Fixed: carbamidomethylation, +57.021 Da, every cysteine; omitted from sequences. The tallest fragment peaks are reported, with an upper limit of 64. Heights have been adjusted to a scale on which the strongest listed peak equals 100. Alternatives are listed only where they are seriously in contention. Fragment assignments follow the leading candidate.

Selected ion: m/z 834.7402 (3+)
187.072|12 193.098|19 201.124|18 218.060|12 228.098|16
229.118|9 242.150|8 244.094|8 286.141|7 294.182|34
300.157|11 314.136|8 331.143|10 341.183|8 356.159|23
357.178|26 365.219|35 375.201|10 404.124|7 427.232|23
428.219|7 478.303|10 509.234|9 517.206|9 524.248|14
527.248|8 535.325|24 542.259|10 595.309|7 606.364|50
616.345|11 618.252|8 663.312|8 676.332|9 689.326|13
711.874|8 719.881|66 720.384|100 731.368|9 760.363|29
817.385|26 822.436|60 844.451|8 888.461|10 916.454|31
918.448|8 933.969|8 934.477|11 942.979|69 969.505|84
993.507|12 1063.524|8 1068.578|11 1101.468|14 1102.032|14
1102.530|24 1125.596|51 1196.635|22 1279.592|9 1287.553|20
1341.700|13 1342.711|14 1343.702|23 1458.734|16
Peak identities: y2 = 294.182, y3 = 365.219, y4 = 478.303, y5 = 535.325, y6 = 606.364, y8 = 822.436, y9 = 969.505, y10 = 1068.578, y11 = 1125.596, y12 = 1196.635, y13 = 1343.702, y14 = 1458.734, y19^2+ = 942.979, y20^2+ = 993.507, y22^2+ = 1102.032, b2 = 187.072, b3 = 300.157, b4 = 357.178, b5 = 517.206, b6 = 618.252, y19-H2O^2+ = 933.969, int(GC) = 218.060, int(AGL) = 242.150, int(DAG) = 244.094, int(DIG) = 286.141, int(IGC) = 331.143, int(PGSGK) = 427.232, int(PGSGKD) = 542.259, y19-H2O^2+ 13C = 934.477, y22^2+ 13C = 1102.530
Likeliest peptide: ADIGCTPGSGKDFAGVFTDAGLAFK
Assignment confidence: 99%
Other possibilities: none found
Calculated monoisotopic mass: 2501.1897 Da; Intensity explained: 55%; Cleavages seen: 17 of 24; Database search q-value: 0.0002; Precursor neutral mass: 2501.199 Da
Further peaks fit a co-eluting peptide: DLPPDTALLDLQNNK [z=2] - b2 = 229.118, y3 = 375.201, y5 = 616.345, y6 = 731.368, y7 = 844.451, y12 = 1341.700

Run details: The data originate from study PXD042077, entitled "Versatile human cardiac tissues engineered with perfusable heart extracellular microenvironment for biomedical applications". Species sampled: Sus scrofa domesticus. Recorded for this sample: material: decellularized heart extracellular matrix hydrogel. Digestion enzyme: trypsin. Acquisition: HCD on Q Exactive HF.